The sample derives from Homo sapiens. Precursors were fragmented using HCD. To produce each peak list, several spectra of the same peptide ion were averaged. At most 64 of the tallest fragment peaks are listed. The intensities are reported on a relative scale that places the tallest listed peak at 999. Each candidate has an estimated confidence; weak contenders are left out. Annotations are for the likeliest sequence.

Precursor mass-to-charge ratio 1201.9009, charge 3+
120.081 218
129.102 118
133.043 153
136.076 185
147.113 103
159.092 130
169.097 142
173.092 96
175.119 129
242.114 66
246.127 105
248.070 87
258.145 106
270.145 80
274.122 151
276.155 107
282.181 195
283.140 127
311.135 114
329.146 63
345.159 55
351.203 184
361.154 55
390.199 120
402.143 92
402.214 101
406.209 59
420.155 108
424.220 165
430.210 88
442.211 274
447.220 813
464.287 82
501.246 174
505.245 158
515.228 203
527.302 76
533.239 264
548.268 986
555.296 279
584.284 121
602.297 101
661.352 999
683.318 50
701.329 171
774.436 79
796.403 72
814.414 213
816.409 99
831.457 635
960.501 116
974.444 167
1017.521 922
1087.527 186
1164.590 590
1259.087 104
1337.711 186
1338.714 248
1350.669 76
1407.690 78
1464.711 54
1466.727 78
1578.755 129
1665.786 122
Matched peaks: 120.081 -> imm F; 129.102 -> y1-H2O; 133.043 -> imm C(cam); 136.076 -> imm Y; 147.113 -> y1; 159.092 -> imm W; 169.097 -> int(PA); 173.092 -> b2; 242.114 -> b3-H2O; 246.127 -> int(C[Carbamidomethyl]L-CO); 248.070 -> int(SC[Carbamidomethyl]); 258.145 -> y2-H2O; 274.122 -> int(C[Carbamidomethyl]L); 276.155 -> y2; 282.181 -> int(LPA); 283.140 -> int(PAGG); 345.159 -> int(ALC[Carbamidomethyl]); 361.154 -> int(SC[Carbamidomethyl]L); 390.199 -> y3; 402.143 -> b4-H2O; 420.155 -> b4; 430.210 -> int(PAGGF); 442.211 -> int(C[Carbamidomethyl]LPA); 447.220 -> y4; 501.246 -> int(PAGGFA); 505.245 -> a5; 515.228 -> b5-H2O; 533.239 -> b5; 548.268 -> y5; 555.296 -> int(PALC[Carbamidomethyl]L); 661.352 -> y6; 683.318 -> b7-H2O; 701.329 -> b7; 774.436 -> y7; 796.403 -> b8-H2O; 814.414 -> b8; 831.457 -> y8; 960.501 -> y9; 974.444 -> b9; 1017.521 -> y10; 1087.527 -> b10; 1164.590 -> y11; 1259.087 -> y26²⁺; 1350.669 -> y12; 1407.690 -> y13; 1464.711 -> y14; 1578.755 -> y16; 1665.786 -> y17
Candidate: ATSC[Carbamidomethyl]LPALC[Carbamidomethyl]LPAGGFATSYSGGGGWFGEGILTGNEK
Confidence: 99%
PTMs: carbamidomethylation on C4 and carbamidomethylation on C9
Organism: Homo sapiens